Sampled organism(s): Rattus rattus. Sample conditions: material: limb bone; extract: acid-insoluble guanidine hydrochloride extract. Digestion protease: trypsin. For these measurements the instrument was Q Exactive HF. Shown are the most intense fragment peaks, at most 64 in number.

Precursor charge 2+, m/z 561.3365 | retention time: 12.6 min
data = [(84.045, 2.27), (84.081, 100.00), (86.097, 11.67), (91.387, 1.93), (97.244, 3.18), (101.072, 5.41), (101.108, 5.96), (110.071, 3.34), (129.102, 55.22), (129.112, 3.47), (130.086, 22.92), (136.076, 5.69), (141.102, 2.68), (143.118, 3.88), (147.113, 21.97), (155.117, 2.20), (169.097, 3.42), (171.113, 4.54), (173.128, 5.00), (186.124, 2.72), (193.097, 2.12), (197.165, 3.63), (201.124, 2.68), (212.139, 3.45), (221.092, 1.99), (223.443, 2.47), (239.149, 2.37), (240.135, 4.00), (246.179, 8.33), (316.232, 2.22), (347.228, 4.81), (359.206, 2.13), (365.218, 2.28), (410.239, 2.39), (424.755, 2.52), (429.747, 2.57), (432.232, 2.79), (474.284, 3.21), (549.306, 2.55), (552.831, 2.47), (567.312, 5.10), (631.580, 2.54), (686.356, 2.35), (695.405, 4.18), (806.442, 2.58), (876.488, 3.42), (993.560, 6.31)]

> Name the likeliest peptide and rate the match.
- KGLQKGYTVK [firm, 99%]

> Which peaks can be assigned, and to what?
ion	m/z
Imm-Q-NH3	84.05
Imm-K-NH3	84.08
Imm-L/I	86.10
Imm-Q	101.07
a1	101.11
y1-H2O	129.10
y1-NH3	130.09
Imm-Y	136.08
y1	147.11
b2-NH3	169.10
b2	186.12
y2	246.18
y3	347.23
b4-NH3	410.24
b8-H2O 2+	429.75
y5-H2O	549.31
precursor-NH3 2+	552.83
y5	567.31
y6	695.41
y7-NH3	806.44
b8	876.49
y9	993.56

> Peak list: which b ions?
b2 and b8.

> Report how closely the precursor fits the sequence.
The calculated m/z comes out at 561.3375, for an error of -1.8 ppm.

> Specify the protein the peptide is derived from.
Serum amyloid P-component (Apcs, P23680, Rattus norvegicus), residues 137 to 146 (not unique: other genes encoding it, 2).

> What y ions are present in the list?
y1, y2, y3, y5, y6 and y9.